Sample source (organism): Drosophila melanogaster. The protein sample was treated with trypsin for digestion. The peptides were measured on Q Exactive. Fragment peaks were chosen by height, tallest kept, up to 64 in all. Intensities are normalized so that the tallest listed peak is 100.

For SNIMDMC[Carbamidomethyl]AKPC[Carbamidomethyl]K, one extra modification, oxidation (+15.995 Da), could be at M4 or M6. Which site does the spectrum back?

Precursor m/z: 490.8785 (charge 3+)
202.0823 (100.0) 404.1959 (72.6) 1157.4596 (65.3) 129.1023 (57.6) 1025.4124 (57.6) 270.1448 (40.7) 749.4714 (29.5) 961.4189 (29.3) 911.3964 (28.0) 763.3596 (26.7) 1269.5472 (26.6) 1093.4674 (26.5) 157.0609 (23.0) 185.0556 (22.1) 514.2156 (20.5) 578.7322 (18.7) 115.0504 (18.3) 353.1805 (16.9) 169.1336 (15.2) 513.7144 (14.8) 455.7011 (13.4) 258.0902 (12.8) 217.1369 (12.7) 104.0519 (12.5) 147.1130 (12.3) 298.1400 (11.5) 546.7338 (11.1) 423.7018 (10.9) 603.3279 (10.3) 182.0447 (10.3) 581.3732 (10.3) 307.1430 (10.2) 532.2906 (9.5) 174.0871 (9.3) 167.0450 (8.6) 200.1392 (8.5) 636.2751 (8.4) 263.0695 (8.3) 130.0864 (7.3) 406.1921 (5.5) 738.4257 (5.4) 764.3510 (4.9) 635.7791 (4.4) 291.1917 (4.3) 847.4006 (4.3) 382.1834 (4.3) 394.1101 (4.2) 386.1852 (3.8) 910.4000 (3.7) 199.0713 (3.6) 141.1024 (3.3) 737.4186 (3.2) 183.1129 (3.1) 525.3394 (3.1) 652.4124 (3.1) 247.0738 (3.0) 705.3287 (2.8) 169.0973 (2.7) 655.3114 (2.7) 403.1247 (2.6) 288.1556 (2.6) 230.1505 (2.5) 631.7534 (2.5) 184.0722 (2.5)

The ion evidence from y7++ at 455.7011, y7+ at 910.4000 and y8+ at 1025.4124 matches a modified M6 and not a modification on M4. SNIMDM[Oxidation]C[Carbamidomethyl]AKPC[Carbamidomethyl]K, with M6 as the site.

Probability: 99%
Assigned peaks:
202.0823: b2+
404.1959: y3+
129.1023: y1-H2O+
1025.4124: y8+
961.4189: y8-CH4SO+
763.3596: y6+
1269.5472: y10+
185.0556: b2-NH3+
578.7322: y9++
455.7011: y7++
258.0902: PC[Carbamidomethyl] internal
104.0519: imm M
147.1130: y1+
298.1400: b3-NH3+
546.7338: y9-CH4SO++
423.7018: y7-CH4SO++
603.3279: y5+
307.1430: y2+
532.2906: y4+
174.0871: a2+
200.1392: AK internal
263.0695: DM[Oxidation] internal
130.0864: y1-NH3+
382.1834: y6++
394.1101: MDM[Oxidation] internal
386.1852: y3-H2O+
910.4000: y7+
247.0738: MD internal
184.0722: b2-H2O+